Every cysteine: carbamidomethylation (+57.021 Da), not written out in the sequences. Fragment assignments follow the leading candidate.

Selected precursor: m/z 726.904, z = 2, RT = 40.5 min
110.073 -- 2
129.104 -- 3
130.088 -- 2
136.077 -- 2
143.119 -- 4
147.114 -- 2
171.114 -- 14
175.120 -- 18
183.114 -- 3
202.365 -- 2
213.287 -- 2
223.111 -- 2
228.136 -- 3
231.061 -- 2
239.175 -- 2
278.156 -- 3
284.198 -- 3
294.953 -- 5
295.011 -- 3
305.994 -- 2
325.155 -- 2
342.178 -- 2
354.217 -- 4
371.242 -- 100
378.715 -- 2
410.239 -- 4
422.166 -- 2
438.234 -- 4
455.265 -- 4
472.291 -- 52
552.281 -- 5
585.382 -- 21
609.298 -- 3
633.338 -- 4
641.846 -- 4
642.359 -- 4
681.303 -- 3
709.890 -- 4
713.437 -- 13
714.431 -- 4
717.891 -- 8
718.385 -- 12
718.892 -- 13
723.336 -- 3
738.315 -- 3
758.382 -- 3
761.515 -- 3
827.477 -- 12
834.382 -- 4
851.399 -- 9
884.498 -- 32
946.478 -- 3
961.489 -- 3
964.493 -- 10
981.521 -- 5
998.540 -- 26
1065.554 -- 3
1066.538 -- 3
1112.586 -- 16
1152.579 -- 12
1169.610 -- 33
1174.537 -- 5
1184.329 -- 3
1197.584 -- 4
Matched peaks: 175.120 [y1 +R]; 371.242 [y3 +PV]; 472.291 [y4 +T]; 713.437 [y6 +QL]; 827.477 [y7 +N]; 884.498 [y8 +G]; 998.540 [y9 +N]; 1112.586 [y10 +N]; 1169.610 [y11 +G]; 641.846 [y12^2 +L]; 171.114 [b2 +LG]; 284.198 [b3 +L]; 455.265 [b5 +GN]; 981.521 [b10]; 354.217 [y3-NH3]; 1152.579 [y11-NH3]; 633.338 [y12-NH3^2]; 438.234 [b5-NH3]; 552.281 [b6-NH3]; 609.298 [b7-NH3]; 851.399 [b9-NH3]; 964.493 [b10-NH3]; 143.119 [a2]; 717.891 [precursor-H2O^2]; 718.385 [precursor-NH3^2]; 228.136 [internal-GLG]; 342.178 [internal-GLGN]; 718.892 [precursor-NH3^2 M+1]
Candidate peptides: {"LGLGNNGNQLTPVR": 0.99}
Molecular formula: C61H105N21O20; Intensity explained: 78%; Protein match: RCC1 and BTB domain-containing protein 1 (RCBTB1, Q8NDN9); Residues: 213-226; Order not shown by the fragments: L1-G2, Q9-L10, P12-V13

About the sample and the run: Organism(s): Homo sapiens. Fragmentation was done with HCD.